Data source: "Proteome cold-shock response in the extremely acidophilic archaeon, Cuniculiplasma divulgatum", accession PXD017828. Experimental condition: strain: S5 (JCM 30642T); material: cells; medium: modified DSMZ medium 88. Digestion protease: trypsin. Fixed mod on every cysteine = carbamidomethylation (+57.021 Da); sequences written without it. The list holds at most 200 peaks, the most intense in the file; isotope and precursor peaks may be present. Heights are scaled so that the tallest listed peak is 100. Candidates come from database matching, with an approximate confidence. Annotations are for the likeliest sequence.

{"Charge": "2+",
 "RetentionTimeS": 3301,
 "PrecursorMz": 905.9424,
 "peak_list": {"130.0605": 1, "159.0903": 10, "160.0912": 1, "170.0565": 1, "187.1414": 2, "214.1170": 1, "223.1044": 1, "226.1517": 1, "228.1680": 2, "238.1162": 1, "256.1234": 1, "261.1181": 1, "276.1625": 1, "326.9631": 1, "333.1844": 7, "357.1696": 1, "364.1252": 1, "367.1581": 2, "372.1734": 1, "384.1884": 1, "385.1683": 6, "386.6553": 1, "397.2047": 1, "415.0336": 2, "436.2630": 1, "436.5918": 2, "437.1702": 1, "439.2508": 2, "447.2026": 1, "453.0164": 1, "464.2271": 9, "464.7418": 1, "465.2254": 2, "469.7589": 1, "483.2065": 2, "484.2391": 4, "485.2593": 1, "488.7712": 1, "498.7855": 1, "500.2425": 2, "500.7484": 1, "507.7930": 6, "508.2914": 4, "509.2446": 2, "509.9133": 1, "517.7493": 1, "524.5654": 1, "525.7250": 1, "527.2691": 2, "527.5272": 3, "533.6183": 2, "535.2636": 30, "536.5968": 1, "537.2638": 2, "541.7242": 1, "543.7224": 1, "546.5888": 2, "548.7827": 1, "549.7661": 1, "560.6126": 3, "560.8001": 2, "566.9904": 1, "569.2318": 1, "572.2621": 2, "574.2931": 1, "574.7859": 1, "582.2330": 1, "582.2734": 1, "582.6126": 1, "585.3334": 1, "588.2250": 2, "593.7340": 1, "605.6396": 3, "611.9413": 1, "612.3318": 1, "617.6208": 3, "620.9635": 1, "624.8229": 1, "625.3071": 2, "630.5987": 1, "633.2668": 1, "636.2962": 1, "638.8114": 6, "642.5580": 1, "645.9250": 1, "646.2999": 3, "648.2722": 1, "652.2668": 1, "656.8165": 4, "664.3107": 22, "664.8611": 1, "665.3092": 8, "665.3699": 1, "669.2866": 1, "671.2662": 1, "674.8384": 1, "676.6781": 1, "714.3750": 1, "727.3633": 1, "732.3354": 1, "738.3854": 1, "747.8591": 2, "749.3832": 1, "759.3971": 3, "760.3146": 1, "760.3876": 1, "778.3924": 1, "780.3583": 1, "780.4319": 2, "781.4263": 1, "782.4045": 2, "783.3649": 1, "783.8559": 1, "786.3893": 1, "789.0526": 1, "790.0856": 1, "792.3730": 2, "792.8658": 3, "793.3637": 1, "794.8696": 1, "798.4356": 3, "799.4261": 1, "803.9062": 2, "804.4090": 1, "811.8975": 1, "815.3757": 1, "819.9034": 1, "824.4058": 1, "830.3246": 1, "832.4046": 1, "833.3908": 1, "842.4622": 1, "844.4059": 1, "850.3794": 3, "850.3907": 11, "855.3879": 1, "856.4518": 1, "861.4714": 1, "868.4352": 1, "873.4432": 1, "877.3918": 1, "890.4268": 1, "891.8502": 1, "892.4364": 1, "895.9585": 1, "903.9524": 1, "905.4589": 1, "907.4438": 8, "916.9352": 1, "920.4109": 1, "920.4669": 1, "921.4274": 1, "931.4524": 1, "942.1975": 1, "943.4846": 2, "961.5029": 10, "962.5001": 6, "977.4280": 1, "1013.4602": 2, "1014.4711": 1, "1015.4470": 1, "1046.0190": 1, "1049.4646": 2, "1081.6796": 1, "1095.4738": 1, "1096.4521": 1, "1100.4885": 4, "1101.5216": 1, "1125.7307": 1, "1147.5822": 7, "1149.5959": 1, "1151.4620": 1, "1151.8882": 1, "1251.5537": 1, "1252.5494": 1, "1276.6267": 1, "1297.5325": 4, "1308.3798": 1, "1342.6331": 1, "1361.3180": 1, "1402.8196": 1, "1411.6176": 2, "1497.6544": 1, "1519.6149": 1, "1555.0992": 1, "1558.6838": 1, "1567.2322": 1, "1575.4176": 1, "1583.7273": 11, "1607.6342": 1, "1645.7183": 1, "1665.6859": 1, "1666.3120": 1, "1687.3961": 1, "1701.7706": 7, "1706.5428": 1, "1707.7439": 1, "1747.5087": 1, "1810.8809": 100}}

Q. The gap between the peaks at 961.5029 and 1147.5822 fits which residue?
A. The spacing comes out at 186.0793. That corresponds to tryptophan (W), residue mass 186.0793.

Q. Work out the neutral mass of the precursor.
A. The neutral mass is 1809.870 Da, from (m/z − 1.00728) × 2.

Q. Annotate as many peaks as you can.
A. 1810.8809 is precursor+ | 535.2636 is y5+ | 664.3107 is y6+ | 1583.7273 is y14+ | 850.3907 is y7+ | 159.0903 is immonium W | 961.5029 is b9+ | 464.2271 is y4+ | 665.3092 is y6+ 13C | 333.1844 is y3+ | 1147.5822 is b10+ | 962.5001 is b9+ 13C | 638.8114 is b11++ | 484.2391 is PGTEV internal | 1100.4885 is y9+ | 646.2999 is y6-H2O+ | 798.4356 is b8+ | 943.4846 is b9-H2O+ | 1411.6176 is y12-H2O+ | 792.3730 is y14++ | 1013.4602 is y8+ | 228.1680 is b2+ | 780.4319 is b8-H2O+ | 612.3318 is b6+ | 447.2026 is y4-NH3+ | 783.3649 is y14-H2O++ | 783.8559 is y14-NH3++ | 574.2931 is b10++ | 1276.6267 is b11+ | 1014.4711 is y8+ 13C | 276.1625 is y2+

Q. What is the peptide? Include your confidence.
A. VKPGTEVSYWEAMGTR - confident, 99%

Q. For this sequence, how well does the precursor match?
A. The calculated value is m/z 905.9433, and the resulting error is -1.0 ppm.

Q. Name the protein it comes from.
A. Translation initiation factor 5A (eif5a, A0A1N5VN03), residues 108 to 123.

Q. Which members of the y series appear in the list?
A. y2, y3, y4, y5, y6, y7, y8, y9 and y14.

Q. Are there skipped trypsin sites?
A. None were missed.